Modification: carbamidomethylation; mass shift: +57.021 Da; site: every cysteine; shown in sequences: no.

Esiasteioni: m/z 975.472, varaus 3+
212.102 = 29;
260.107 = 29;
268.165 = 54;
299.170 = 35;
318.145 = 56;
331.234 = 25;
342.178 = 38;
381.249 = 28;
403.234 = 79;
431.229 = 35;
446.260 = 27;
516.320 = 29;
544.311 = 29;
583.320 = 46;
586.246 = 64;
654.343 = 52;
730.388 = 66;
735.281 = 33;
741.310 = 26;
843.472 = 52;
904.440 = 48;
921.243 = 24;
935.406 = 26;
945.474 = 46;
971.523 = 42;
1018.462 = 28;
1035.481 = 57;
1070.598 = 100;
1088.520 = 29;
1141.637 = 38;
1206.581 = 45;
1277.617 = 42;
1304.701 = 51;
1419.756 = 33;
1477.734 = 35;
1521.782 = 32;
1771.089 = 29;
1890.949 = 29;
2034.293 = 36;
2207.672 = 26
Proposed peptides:
1. YPGIISADSMPGGGTTDYAVQIFHDAIK - 0.98
PTMs: none
Calculated mass: 2923.4062 Da
Explained intensity: 60%
Bonds covered: 14 of 27
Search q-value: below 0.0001
From protein: L-threonine 3-dehydrogenase, mitochondrial (tdh, A0A8P4K1G0)
Location: 223-250
Observed mass: 2923.394 Da
Order not shown by the fragments: Y1-G3, S6-S9, P11-D17, A26-K28
Peaks accounted for: 212.10 is internal PGG | 268.17 is internal PGI | 299.17 is internal AVQ | 318.15 is b3+ | 331.23 is y3+ | 381.25 is internal PGII | 403.23 is a4+ | 431.23 is b4+ | 446.26 is y4+ | 516.32 is a5+ | 544.31 is b5+ | 583.32 is y5+ | 730.39 is y6+ | 843.47 is y7+ | 904.44 is b9+ | 945.47 is y18++ | 971.52 is y8+ | 1035.48 is b10+ | 1070.60 is y9+ | 1141.64 is y10+ | 1304.70 is y11+

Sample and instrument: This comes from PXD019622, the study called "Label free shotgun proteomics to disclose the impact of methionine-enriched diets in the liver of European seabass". The specimen is from Dicentrarchus labrax. Recorded for this sample: material: liver; time: 85 days of feeding. Digestion enzyme: trypsin. Note that the instrument was Q Exactive.